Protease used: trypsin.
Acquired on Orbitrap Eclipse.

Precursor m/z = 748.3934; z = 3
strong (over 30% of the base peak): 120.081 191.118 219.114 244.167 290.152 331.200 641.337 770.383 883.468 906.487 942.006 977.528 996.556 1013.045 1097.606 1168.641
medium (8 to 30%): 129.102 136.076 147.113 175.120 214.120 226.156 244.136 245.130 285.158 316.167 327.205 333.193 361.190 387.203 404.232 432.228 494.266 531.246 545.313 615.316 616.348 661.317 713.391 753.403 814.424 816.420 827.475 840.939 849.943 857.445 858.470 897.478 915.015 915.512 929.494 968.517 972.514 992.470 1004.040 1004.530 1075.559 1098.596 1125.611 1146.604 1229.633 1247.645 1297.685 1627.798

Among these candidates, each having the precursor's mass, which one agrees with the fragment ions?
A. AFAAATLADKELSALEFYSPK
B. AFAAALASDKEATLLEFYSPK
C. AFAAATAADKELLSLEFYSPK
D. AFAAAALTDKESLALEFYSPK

AFAAALASDKEATLLEFYSPK, choice B.

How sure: confident
Matched peaks: 147.11 y1; 244.17 y2; 331.20 y3; 494.27 y4; 641.34 y5; 770.38 y6; 883.47 y7; 996.56 y8; 1097.61 y9; 1168.64 y10; 1297.69 y11; 713.39 y12++; 814.42 y14++; 849.94 y15++; 906.49 y16++; 942.01 y17++; 977.53 y18++; 1013.05 y19++; 219.11 b2; 290.15 b3; 361.19 b4; 432.23 b5; 545.31 b6; 616.35 b7; 1075.56 b11; 1146.60 b12; 1247.65 b13; 129.10 y1-H2O; 226.16 y2-H2O; 840.94 y15-H2O++; 897.48 y16-H2O++; 968.52 y18-H2O++; 1004.04 y19-H2O++; 1004.53 y19-NH3++; 929.49 b10-NH3; 1229.63 b13-H2O; 615.32 b13-H2O++; 191.12 a2; 404.23 a5; 214.12 internal AAA; 327.21 internal AAAL; 120.08 Imm-F; 136.08 Imm-Y